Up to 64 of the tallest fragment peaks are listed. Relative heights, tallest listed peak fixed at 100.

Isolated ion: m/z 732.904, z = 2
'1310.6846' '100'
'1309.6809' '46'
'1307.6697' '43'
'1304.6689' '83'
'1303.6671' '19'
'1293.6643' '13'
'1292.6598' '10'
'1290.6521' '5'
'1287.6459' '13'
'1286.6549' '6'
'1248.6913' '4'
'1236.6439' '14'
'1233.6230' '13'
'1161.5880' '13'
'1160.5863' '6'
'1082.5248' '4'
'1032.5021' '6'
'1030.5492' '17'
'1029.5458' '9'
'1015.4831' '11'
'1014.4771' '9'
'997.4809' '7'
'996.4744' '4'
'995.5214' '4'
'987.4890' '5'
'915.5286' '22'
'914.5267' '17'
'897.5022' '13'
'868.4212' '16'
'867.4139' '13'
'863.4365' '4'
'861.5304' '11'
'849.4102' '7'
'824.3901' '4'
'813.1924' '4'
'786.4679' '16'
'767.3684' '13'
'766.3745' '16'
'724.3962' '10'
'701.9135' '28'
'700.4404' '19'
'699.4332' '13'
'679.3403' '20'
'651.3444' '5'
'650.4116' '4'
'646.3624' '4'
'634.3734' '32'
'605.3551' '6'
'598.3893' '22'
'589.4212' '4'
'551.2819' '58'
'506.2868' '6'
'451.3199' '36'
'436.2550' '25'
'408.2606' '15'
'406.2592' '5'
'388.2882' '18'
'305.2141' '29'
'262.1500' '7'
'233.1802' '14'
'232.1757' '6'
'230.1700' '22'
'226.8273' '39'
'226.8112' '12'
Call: (+304.21)-MDQSTFK(+304.21) - 0.99
Modified residues: a TMTpro tag on the N-terminus and a TMTpro tag on K7
Calculated mass: 1463.7939 Da
Matched intensity: 30%
Bonds covered: 6 of 6
Neutral mass: 1463.793 Da
Stretches of unproven order: none
Marked peaks:
whole tag	305.2141
a1	408.2606
b1	436.2550
y1	451.3199
b2	551.2819
y2	598.3893
a3	651.3444
b3	679.3403
y3	699.4332
precursor-NH3++	724.3962
b4	766.3745
y4	786.4679
b5-H2O	849.4102
b5	867.4139
y5-NH3	897.5022
y5	914.5267
b6-H2O	996.4744
y6	1029.5458

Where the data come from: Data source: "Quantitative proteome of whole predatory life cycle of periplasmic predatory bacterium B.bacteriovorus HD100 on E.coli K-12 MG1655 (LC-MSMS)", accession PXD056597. Organism: Bdellovibrio bacteriovorus HD100. Experimental condition: strain: HD100 and K-12 MG1655; material: cell pellet; genotype: wild type; medium: Ca/HEPES buffer. Protease for the digest: trypsin. MS used: Orbitrap Fusion Lumos.